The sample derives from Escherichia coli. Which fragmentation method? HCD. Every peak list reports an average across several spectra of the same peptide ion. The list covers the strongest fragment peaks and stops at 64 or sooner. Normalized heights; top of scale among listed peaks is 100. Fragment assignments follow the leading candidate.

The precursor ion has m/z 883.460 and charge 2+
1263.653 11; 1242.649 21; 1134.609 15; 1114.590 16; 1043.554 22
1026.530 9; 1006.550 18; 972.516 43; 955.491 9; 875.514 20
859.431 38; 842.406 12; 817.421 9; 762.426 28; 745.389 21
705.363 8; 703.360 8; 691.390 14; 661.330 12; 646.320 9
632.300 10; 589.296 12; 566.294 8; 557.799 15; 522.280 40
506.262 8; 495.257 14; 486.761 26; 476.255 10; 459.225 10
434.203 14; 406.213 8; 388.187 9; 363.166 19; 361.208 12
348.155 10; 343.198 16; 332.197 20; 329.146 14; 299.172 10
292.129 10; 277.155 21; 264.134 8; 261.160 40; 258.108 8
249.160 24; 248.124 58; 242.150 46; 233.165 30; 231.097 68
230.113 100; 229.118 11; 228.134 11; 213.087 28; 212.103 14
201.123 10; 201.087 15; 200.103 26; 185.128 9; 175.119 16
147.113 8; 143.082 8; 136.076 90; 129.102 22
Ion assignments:
mz,ion
248.124,y2
361.208,y3
261.160,b2
332.197,b3
589.296,b5
646.320,b6
745.389,b7
859.431,b8
972.516,b9
1043.554,b10
1114.590,b11
1242.649,b12
230.113,y2-H2O
231.097,y2-NH3
343.198,y3-H2O
506.262,y4-H2O
705.363,y6-H2O
842.406,b8-NH3
955.491,b9-NH3
1026.530,b10-NH3
233.165,a2
143.082,int(AA)
185.128,int(IA)
200.103,int(AQ)
201.087,int(AE)
228.134,int(NI)
242.150,int(LQ)
249.160,int(YL-CO)
258.108,int(EQ)
264.134,int(QY-CO)
277.155,int(YL)
292.129,int(QY)
299.172,int(NIA)
329.146,int(AEQ)
348.155,int(FAE)
363.166,int(AQY)
434.203,int(AAQY)
476.255,int(AQYL)
136.076,Imm-Y
Peptide: IFAEQGVNIAAQYLQT
ID confidence: very strong
Elemental formula: C80H124N20O25
Calculated mass: 1764.9046 Da
Matched intensity: 71%
Backbone bonds with an ion: 12 of 15
Protein match: D-3-phosphoglycerate dehydrogenase (serA, P0A9T0)
Species: Escherichia coli